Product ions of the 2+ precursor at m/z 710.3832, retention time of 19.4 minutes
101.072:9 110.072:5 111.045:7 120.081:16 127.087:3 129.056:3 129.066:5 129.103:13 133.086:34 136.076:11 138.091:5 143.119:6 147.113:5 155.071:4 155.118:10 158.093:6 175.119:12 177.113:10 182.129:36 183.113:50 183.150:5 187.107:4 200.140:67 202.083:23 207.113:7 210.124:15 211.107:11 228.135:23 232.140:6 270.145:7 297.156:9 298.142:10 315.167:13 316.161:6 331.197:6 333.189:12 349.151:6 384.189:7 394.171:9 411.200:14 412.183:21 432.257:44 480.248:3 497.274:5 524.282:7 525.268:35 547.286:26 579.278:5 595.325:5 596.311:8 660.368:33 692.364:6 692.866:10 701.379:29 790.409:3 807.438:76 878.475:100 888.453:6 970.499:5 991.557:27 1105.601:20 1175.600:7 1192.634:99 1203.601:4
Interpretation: QVSNLAFLDVTGR
How sure: 99%
Runners-up: nothing close
Theoretical neutral mass: 1418.7518 Da; Error: +0.0 ppm; Backbone bonds with an ion: 11 of 12; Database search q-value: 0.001
Fragment ions:
| m/z | ion |
|---|---|
| 878.475 | y8 |
| 1192.634 | y11 |
| 807.438 | y7 |
| 200.140 | a2 |
| 432.257 | y4 |
| 525.268 | b5-NH3 |
| 660.368 | y6 |
| 701.379 | p-H2O++ |
| 991.557 | y9 |
| 547.286 | y5 |
| 228.135 | b2 |
| 202.083 | int. SN |
| 412.183 | b4-NH3 |
| 1105.601 | y10 |
| 120.081 | immonium F |
| 210.124 | b2-H2O |
| 411.200 | b4-H2O |
| 315.167 | b3 |
| 333.189 | y3 |
| 175.119 | y1 |
| 211.107 | b2-NH3 |
| 298.142 | b3-NH3 |
| 101.072 | a1 |
| 297.156 | b3-H2O |
| 596.311 | b6-NH3 |
| 524.282 | b5-H2O |
| 1175.600 | y11-NH3 |
| 232.140 | y2 |
| 316.161 | y3-NH3 |
| 158.093 | y1-NH3 |
| 595.325 | b6-H2O |
| 970.499 | b9-H2O |
| 187.107 | int. VS |
| 790.409 | y7-NH3 |

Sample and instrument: Experimental condition: organism: Anoplocephala perfoliata; material: excretory-secretory products (culture supernatant of adult worms); medium: supplemented DMEM; time: 5 h in vitro maintenance. Peptides were produced with trypsin as the protease. Acquisition instrument: Q Exactive HF.